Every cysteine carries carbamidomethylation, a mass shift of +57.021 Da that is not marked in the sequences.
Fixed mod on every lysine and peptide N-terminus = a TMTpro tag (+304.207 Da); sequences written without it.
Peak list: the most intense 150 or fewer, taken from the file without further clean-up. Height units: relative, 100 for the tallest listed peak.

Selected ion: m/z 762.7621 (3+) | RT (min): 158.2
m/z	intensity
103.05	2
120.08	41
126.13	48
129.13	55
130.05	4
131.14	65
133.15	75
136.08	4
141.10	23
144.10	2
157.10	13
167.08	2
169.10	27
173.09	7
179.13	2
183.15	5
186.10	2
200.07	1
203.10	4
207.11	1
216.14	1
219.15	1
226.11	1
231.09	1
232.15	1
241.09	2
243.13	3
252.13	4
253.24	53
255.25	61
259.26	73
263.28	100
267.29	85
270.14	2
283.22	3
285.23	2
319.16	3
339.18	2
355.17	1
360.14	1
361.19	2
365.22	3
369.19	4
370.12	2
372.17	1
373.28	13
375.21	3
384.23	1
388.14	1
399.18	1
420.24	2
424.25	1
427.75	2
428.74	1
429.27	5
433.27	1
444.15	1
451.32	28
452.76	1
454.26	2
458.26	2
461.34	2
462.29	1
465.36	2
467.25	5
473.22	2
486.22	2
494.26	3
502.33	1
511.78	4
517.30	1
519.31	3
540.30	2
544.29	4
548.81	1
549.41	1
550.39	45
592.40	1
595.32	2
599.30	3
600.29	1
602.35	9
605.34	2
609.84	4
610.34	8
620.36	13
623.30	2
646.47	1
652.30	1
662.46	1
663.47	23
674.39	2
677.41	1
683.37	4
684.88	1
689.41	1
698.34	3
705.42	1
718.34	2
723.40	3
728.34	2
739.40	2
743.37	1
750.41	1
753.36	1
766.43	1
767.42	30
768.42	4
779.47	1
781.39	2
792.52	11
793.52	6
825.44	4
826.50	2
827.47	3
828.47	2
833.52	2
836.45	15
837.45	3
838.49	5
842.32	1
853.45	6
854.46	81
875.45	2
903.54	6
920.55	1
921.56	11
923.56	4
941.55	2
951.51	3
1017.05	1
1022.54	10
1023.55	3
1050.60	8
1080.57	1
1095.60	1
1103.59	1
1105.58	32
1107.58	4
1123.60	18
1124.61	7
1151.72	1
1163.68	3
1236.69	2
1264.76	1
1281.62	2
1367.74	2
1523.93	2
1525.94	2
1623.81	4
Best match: DVTFSPATIEEELVK (prob. 0.99)
Molecular formula: C91[13C]14H170N18[15N]4O33 | Error: -0.3 ppm | Bond coverage: 14 of 14 | Residues the ladder does not order: none
Identified fragments:
Imm-F 120.08
reporter ion 126.13
reporter ion 129.13
reporter ion 131.14
reporter ion 133.15
PAT-H2O internal 252.13
PAT internal 270.14
EEE-H2O internal 370.12
EEE internal 388.14
b1 420.24
y1 451.32
TIEE internal 473.22
b2 519.31
y2 550.39
b3-H2O 602.35
b3 620.36
y3 663.47
b4 767.42
b4 iso1 768.42
y4 792.52
y4 iso1 793.52
y12-NH3 2+ 825.44
b5-H2O 836.45
b5 854.46
y5-H2O 903.54
y5 921.56
b6 951.51
b7 1022.54
b7 iso1 1023.55
y6 1050.60
a8 1095.60
b8-H2O 1105.58
b8 1123.60
y7 1163.68
b9 1236.69
b12 1623.81

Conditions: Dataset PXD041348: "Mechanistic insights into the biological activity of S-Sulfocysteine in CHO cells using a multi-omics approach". Organism: Cricetulus griseus. Experimental condition: run type: fraction series; strain: CHO-K1 GS; material: cells; extract: tryptic peptides, high pH reversed-phase fraction; fraction: fraction 2. Proteolytic enzyme: trypsin. Instrument of acquisition: timsTOF Pro.